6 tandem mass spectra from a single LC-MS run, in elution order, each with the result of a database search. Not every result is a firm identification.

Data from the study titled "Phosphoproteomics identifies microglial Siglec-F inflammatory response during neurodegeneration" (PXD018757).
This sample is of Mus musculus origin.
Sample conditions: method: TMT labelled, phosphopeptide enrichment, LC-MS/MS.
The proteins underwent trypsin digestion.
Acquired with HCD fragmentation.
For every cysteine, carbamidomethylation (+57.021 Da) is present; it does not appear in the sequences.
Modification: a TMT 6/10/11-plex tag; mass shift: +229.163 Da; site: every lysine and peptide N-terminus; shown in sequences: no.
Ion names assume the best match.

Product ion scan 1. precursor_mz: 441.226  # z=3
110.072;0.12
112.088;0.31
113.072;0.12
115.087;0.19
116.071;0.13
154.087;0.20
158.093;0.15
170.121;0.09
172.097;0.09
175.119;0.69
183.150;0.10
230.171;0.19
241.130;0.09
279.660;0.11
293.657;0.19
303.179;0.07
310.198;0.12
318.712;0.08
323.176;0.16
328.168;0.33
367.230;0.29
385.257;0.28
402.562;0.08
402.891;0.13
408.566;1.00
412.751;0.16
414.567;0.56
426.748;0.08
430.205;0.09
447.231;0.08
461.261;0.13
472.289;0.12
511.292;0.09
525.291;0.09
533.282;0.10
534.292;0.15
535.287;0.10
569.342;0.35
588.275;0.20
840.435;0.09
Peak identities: y1 +R = 175.119, y2 +Q = 303.179, b1 +H = 367.230, b3++ +LR = 318.712, b5++ +SE = 426.748, y1-NH3 = 158.093, y5-H3PO4 = 588.275, b3-NH3++ = 310.198, b6-H3PO4++ = 461.261, b7-H3PO4++ = 525.291, precursor-H3PO4+++ = 408.566, H immonium = 110.072, R-NH3 immonium = 112.088, tag ion = 230.171
Sequence: HLRSES(ph)QR - 95%
Matched intensity: 46%; Taxon: Mus musculus; Residues the ladder does not order: L2-R3, S4-E5

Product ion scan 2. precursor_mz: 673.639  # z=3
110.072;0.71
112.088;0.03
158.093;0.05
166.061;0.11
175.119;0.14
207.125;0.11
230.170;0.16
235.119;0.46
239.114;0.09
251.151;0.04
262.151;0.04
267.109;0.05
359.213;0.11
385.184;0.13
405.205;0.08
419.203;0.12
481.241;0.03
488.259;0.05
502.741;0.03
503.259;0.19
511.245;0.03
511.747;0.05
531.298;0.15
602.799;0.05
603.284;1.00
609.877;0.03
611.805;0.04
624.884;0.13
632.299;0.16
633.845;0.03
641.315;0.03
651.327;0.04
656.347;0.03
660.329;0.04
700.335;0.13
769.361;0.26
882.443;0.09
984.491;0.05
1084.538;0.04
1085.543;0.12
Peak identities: y1 +R = 175.119, y2 +S = 262.151, b1 +E = 359.213, b2 +E = 488.259, b3 +D = 603.284, b4 +P = 700.335, b5++ +H = 419.203, y1-NH3 = 158.093, y5-H3PO4 = 503.259, y6-H3PO4 = 632.299, y7-H3PO4 = 769.361, y7-H3PO4++ = 385.184, y8-H3PO4 = 882.443, y10-H3PO4 = 1084.538, b7-H2O++ = 511.245, int(PH-CO) = 207.125, int(PH) = 235.119, int(HT) = 239.114, int(LH) = 251.151, int(HE) = 267.109, int(TLHE) = 481.241, H immonium = 110.072, R-NH3 immonium = 112.088, tag ion = 230.170
Sequence: EEDPHTTLHETAS(ph)SR - 50%; EEDPHTTLHET(ph)ASSR - 40%; EEDPHTTLHETASS(ph)R - 5%
Positional isomers that this scan does not fully resolve.

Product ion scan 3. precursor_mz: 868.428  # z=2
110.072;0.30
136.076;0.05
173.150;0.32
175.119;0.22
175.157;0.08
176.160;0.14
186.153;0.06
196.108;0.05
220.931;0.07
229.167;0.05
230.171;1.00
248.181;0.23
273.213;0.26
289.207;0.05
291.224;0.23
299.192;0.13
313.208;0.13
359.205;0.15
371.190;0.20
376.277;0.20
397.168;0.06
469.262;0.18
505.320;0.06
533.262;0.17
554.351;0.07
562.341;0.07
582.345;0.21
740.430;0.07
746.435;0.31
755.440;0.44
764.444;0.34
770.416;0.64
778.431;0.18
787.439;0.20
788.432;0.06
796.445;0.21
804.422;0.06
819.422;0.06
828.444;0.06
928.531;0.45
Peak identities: y1 +K = 376.277, y2 +E = 505.320, y3 +G = 562.341, y7-CH4SO = 928.531, b3-H3PO4 = 533.262, precursor-H3PO4++ = 819.422, tag ion = 230.171
Sequence: M(ox)SS(ph)IPSM(ox)VGEK - 45%; M(ox)S(ph)SIPSM(ox)VGEK - 25%; M(ox)SSIPS(ph)M(ox)VGEK - 20%
Positional isomers that this scan does not fully resolve.
Taxon: Mus musculus

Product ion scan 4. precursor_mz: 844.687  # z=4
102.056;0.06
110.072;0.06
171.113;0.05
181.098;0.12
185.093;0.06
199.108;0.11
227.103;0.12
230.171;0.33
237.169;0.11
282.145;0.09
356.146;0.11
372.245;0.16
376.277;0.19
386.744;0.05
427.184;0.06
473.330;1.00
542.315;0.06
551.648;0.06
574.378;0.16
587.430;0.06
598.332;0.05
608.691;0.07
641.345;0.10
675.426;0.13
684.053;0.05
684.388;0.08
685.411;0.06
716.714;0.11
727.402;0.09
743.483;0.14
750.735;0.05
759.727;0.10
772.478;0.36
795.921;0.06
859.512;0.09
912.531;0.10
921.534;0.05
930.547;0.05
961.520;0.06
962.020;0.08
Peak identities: y1 +K = 376.277, y2 +P = 473.330, y2++ = 237.169, y3 +T = 574.378, y4 +T = 675.426, y5 +P = 772.478, y5++ = 386.744, y6 +S = 859.512, y7 +A = 930.547, b1 +K = 587.430, b8+++ = 551.648, y7-H2O = 912.531, b3-H3PO4 = 743.483, b3-H3PO4++ = 372.245, b11-H3PO4++ = 961.520, int(VA) = 171.113, int(PT-H2O) = 181.098, int(SP) = 185.093, int(PT) = 199.108, int(EP) = 227.103, int(EPE) = 356.146, int(PEEA) = 427.184, E immonium = 102.056, tag ion = 230.171, b11-H3PO4++ isotope = 962.020
Sequence: KSS(ph)PKEEVAS(ph)EPEEAASPTTPK - 75%; KS(ph)SPKEEVAS(ph)EPEEAASPTTPK - 10%; KSS(ph)PKEEVASEPEEAAS(ph)PTTPK - 5%
Positional isomers that this scan does not fully resolve.
Taxon: Mus musculus

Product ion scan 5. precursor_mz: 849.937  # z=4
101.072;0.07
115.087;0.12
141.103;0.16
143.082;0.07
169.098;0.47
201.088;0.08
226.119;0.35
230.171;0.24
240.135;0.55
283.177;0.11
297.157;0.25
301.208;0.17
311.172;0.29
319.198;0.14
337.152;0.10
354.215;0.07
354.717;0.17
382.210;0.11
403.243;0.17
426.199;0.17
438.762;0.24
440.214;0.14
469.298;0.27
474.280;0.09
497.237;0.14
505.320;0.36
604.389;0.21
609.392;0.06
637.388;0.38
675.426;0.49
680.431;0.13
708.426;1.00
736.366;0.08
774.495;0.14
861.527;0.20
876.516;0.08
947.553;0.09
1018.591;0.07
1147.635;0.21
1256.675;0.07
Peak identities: y2 +KE = 505.320, y3 +V = 604.389, y4 +A = 675.426, y5 +V = 774.495, y6 +S = 861.527, b1 +A = 301.208, b3 +PA = 469.298, b5 +PA = 637.388, b6 +A = 708.426, b8 +PA = 876.516, b9 +A = 947.553, b10 +A = 1018.591, b11 +E = 1147.635, a5 = 609.392, a6 = 680.431, int(AA-CO) = 115.087, int(PA-CO) = 141.103, int(AA) = 143.082, int(PA) = 169.098, int(AE) = 201.088, int(PQ) = 226.119, int(APA) = 240.135, int(PQA) = 297.157, int(APAA) = 311.172, int(PAAAA) = 382.210, int(AEPQ) = 426.199, int(PAAAE) = 440.214, int(PQAEA) = 497.237, Q immonium = 101.072, tag ion = 230.171
Sequence: APAPAAPAAAEPQAEAPAAAASS(ph)EQSVAVKE - 45%; APAPAAPAAAEPQAEAPAAAAS(ph)SEQSVAVKE - 40%
Positional isomers that this scan does not fully resolve.
Taxon: Mus musculus

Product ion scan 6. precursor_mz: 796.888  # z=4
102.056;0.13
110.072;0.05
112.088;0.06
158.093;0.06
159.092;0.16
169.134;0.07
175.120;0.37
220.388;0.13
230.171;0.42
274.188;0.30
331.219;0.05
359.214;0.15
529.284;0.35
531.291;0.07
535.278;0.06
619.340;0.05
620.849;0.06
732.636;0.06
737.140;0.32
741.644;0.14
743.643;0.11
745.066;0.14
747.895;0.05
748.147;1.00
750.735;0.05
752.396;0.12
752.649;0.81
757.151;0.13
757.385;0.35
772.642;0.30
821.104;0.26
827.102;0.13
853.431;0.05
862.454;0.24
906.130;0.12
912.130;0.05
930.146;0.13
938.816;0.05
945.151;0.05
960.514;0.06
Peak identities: y1 +R = 175.120, y2 +V = 274.188, y4 +QE = 531.291, y6 +PE = 757.385, y20+++ = 853.431, b1 +E = 359.214, y1-NH3 = 158.093, y9-H3PO4++ = 620.849, y13-H3PO4++ = 862.454, y15-H3PO4++ = 960.514, b3-H3PO4 = 529.284, b8-H3PO4++ = 535.278, a1 = 331.219, E immonium = 102.056, R-NH3 immonium = 112.088, W immonium = 159.092, tag ion = 230.171
Sequence: ETS(ph)PTRGEPVPAWEGKS(ph)PEQEVR - 70%; ET(ph)SPTRGEPVPAWEGKS(ph)PEQEVR - 20%
Positional isomers that this scan does not fully resolve.
Taxon: Mus musculus